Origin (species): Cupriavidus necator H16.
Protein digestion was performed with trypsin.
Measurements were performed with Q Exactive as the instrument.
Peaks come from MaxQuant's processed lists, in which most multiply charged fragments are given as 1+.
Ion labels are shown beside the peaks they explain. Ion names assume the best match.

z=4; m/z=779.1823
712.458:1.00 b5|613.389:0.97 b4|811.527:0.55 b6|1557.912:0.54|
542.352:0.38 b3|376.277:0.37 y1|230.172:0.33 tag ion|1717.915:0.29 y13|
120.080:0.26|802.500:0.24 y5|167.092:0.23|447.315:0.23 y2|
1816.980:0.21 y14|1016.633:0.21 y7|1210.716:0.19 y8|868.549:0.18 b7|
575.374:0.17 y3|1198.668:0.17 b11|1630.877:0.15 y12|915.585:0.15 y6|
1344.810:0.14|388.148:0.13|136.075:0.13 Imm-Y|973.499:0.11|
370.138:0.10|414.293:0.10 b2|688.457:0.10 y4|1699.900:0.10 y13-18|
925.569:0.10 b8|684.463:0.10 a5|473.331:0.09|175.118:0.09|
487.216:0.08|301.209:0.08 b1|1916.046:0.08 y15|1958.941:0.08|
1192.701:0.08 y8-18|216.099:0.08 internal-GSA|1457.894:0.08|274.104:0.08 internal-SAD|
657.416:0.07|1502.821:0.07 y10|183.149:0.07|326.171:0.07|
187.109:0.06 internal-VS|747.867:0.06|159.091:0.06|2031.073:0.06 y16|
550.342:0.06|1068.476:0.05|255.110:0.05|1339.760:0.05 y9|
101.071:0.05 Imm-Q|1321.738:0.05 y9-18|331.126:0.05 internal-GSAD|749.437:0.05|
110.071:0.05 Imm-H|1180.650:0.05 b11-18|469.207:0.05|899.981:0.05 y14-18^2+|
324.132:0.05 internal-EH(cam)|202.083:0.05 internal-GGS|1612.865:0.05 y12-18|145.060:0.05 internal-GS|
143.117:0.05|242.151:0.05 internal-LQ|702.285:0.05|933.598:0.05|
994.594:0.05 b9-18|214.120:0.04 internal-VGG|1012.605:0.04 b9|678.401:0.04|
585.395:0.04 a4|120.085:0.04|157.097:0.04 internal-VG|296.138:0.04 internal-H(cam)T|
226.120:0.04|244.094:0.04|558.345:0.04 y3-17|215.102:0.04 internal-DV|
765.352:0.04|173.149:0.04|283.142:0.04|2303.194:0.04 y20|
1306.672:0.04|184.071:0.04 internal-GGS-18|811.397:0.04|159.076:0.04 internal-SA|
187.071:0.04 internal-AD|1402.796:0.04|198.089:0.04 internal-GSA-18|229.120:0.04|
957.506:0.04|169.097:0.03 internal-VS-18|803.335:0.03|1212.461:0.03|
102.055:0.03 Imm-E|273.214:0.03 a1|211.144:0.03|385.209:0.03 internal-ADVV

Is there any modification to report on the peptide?
Yes, list a TMT 6/10/11-plex tag on the N-terminus, carbamidomethylation on H19 and a TMT 6/10/11-plex tag on K26.

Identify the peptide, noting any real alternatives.
(tmt)-ALQAVVGGSADVVSGAYEH(cam)TINLQAK(tmt) (prob. 0.90)

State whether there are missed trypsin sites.
Zero missed sites.

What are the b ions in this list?
b1, b2, b3, b4, b5, b6, b7, b8, b9 and b11.

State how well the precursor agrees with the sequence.
With a calculated m/z of 779.1803, the error comes to +2.5 ppm.